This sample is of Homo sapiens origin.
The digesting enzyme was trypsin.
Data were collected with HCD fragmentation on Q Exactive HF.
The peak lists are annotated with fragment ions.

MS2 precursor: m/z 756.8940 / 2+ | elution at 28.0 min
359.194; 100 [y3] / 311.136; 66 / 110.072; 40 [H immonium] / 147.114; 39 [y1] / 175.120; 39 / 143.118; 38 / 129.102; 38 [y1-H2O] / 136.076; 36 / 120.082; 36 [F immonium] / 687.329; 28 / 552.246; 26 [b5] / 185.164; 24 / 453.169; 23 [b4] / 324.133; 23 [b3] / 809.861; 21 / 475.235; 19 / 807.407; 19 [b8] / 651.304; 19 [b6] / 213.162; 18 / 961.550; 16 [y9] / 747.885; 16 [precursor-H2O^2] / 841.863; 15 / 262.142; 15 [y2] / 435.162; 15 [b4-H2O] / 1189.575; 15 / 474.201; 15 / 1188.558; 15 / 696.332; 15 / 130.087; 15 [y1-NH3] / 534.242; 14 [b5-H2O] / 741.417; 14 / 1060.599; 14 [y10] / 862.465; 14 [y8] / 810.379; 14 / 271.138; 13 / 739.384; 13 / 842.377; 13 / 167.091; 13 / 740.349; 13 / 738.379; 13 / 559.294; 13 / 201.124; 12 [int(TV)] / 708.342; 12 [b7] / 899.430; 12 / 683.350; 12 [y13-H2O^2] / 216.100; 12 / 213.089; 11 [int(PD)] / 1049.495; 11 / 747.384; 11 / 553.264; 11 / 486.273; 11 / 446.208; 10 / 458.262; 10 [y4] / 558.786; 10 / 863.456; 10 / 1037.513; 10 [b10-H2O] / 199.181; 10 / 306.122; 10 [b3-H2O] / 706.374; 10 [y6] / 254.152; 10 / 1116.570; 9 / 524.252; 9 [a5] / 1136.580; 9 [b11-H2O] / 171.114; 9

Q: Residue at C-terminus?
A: Lysine, written K.

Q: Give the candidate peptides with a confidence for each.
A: EGHEVVGVFTVPDK (high)

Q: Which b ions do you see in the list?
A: b3, b4, b5, b6, b7 and b8.

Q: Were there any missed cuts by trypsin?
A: No, none.

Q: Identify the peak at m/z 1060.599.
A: The peak at m/z 1060.599 comes from y10, that is, the last 10 residues (VVGVFTVPDK), charge 1+.

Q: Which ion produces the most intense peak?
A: That peak, m/z 359.194, is y3: the last 3 residues (PDK), charge 1+.